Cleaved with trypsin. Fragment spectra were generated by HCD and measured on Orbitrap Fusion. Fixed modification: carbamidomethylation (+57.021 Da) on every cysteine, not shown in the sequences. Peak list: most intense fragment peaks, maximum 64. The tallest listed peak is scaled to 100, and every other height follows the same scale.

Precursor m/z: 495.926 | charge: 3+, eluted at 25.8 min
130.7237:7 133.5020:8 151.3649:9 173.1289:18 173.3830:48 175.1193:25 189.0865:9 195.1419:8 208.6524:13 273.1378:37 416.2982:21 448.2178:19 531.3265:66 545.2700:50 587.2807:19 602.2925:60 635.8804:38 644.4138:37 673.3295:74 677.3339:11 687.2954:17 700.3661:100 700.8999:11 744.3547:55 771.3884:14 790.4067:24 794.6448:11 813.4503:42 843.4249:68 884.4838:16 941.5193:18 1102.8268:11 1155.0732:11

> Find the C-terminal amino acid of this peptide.
Arginine, i.e. R.

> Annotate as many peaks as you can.
175.1193 is y1, 448.2178 is y4, 545.2700 is y5, 273.1378 is y5++, 602.2925 is y6, 673.3295 is y7, 587.2807 is b5, 700.3661 is b6, 813.4503 is b7, 884.4838 is b8

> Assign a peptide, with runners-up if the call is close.
SVRDELIAGPSADR
Est. probability: 99%

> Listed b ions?
b5, b6, b7 and b8.

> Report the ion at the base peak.
What appears at m/z 700.3661 is b6, namely the first 6 residues (SVRDEL), charge 1+.

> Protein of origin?
Putative cytochrome P450 124 (FEAC_27970, A0A0D8FT83), residues 284 to 297.

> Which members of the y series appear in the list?
y1, y4, y5, y6 and y7.